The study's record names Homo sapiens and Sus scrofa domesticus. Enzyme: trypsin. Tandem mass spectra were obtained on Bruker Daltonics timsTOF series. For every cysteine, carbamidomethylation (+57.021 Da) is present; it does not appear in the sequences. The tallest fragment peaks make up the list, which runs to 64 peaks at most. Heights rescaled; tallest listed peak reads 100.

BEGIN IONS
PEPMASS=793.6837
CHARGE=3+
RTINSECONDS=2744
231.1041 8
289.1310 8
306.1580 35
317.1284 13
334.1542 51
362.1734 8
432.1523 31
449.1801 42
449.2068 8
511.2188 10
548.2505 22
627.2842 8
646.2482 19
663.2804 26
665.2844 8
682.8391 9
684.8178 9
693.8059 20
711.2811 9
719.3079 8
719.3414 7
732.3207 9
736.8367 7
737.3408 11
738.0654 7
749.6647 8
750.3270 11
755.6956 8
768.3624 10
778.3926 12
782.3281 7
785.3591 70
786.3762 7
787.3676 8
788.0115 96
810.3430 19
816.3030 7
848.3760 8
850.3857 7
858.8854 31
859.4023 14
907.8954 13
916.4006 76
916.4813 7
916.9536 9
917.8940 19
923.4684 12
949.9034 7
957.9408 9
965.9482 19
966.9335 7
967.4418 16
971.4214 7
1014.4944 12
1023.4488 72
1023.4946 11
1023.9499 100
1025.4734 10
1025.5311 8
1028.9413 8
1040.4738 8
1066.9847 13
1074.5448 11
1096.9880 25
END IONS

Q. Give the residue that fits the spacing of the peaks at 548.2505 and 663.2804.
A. The residue matching the gap of 115.0299 is aspartate (D), residue mass 115.0269.

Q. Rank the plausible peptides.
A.
- WFDVDFPSPGPHGGDKETYNN | 99%

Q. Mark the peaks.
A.
- 306.1580: a2
- 334.1542: b2
- 362.1734: int. FDV
- 449.1801: b3
- 511.2188: y4
- 548.2505: b4
- 663.2804: b5
- 736.8367: y14++
- 737.3408: y14++ isotope
- 750.3270: y6-H2O
- 768.3624: y6
- 785.3591: y15++
- 788.0115: p-NH3+++
- 810.3430: b6
- 850.3857: y16-NH3++
- 858.8854: y16++
- 907.8954: y17-NH3++
- 916.4006: y17++
- 965.9482: y18++
- 1023.4488: y19++
- 1023.9499: y19++ isotope
- 1066.9847: b19++
- 1096.9880: y20++

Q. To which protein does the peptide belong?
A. Mucin-5AC (MUC5AC, P98088, Homo sapiens), residues 1752 to 1772.

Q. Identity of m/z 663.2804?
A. Ion b5 is the peak at m/z 663.2804: the first 5 residues (WFDVD), charge 1+.

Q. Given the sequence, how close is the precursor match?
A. Theoretical m/z 793.6819; mass error +2.2 ppm.